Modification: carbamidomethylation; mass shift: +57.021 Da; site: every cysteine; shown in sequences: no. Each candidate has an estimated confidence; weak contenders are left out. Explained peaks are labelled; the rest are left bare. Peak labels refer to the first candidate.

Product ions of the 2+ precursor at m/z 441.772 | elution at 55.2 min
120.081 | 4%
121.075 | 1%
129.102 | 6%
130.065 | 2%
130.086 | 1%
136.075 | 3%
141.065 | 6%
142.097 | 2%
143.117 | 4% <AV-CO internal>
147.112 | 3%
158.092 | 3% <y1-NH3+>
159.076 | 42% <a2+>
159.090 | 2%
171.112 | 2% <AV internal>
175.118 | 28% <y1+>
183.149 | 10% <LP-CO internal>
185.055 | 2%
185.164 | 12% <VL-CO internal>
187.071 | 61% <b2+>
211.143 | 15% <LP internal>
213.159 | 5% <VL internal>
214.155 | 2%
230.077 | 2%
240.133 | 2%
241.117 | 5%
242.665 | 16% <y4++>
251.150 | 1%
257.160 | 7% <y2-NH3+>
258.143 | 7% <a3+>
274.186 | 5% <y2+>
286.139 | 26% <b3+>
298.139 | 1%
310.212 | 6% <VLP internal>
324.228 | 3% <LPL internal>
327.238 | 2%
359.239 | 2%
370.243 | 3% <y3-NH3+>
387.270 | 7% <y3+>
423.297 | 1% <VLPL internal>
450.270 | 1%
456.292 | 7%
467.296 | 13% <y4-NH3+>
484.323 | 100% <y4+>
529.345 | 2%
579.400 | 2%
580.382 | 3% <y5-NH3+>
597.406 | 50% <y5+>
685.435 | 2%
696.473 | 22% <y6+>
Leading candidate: DAVLPLVR (99%)
Theoretical neutral mass: 881.5335 Da
Cleavages seen: 6 of 7
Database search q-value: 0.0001
Protein match: Ras GTPase-activating protein 2 (Rasa2, P58069)
Protein positions: 358-365
Stretches of unproven order: D1-A2

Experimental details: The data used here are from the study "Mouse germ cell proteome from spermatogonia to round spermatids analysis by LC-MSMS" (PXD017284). Organism of origin: Mus musculus. Recorded for this sample: material: male germ cells; fraction: fraction 3. Proteolysis: trypsin. Instrument and fragmentation method: Q Exactive HF, HCD.